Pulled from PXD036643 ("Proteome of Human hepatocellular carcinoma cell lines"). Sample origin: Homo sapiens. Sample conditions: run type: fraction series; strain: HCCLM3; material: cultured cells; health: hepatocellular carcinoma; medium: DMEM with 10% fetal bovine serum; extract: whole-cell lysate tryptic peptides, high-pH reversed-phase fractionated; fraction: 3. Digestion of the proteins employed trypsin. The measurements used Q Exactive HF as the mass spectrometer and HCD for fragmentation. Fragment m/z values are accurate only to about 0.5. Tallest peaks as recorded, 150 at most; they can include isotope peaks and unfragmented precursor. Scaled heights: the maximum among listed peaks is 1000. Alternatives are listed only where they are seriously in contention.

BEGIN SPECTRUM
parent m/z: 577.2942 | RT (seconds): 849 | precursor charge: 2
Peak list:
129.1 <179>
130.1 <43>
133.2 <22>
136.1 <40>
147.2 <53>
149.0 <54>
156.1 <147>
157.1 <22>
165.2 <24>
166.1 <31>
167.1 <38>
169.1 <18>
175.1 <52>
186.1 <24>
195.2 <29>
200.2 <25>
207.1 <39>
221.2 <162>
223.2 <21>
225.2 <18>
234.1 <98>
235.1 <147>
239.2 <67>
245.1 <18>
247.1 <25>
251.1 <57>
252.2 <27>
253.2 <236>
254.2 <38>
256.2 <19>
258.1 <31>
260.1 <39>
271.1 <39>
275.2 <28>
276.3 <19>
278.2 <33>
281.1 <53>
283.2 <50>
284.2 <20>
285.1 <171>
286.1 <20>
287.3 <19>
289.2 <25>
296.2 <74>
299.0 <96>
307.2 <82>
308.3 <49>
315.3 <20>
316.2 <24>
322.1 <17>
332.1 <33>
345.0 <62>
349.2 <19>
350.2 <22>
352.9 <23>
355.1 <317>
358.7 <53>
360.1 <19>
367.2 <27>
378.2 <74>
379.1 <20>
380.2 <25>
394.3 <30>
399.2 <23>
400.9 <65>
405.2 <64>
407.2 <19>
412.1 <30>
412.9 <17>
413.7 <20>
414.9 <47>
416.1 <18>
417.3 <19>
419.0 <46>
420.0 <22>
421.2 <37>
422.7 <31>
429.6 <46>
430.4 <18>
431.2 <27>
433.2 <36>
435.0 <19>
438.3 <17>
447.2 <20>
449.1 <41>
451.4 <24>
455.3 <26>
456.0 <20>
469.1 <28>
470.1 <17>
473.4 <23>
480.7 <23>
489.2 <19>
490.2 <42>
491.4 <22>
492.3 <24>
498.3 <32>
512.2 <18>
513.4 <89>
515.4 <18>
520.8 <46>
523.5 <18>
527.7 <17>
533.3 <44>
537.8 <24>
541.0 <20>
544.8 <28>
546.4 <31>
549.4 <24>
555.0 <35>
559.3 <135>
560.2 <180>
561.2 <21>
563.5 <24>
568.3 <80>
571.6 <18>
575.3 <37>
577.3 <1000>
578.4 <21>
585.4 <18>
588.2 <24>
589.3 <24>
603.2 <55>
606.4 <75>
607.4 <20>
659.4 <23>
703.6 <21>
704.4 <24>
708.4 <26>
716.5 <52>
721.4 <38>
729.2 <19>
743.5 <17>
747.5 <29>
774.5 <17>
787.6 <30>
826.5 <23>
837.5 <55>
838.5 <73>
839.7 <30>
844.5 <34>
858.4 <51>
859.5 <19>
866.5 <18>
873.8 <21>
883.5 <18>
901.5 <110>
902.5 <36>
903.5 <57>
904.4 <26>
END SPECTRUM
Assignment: GTHHGLLANPH
Confidence: 99%
Modified residues: none | Calculated mass: 1152.5788 Da | Explained intensity: 18% | Bonds covered: 8 of 10 | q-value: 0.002 | Protein's organism: Homo sapiens | Precursor neutral mass: 1152.574 Da | Termini: one end was not made by the enzyme
Identified fragments:
  253.2 y2
  235.1 y2-H2O
  156.1 y1
  901.5 b9
  568.3 precursor-H2O^2
  296.2 b3
  405.2 a4
  603.2 b6
  716.5 b7
  858.4 y8
  490.2 b5
  721.4 y7
  902.5 b9 isotope
  433.2 b4
  278.2 b3-H2O
  787.6 b8
  367.2 y3
  704.4 y7-NH3
  859.5 y8 isotope
  883.5 b9-H2O
  585.4 b6-H2O
  438.3 y4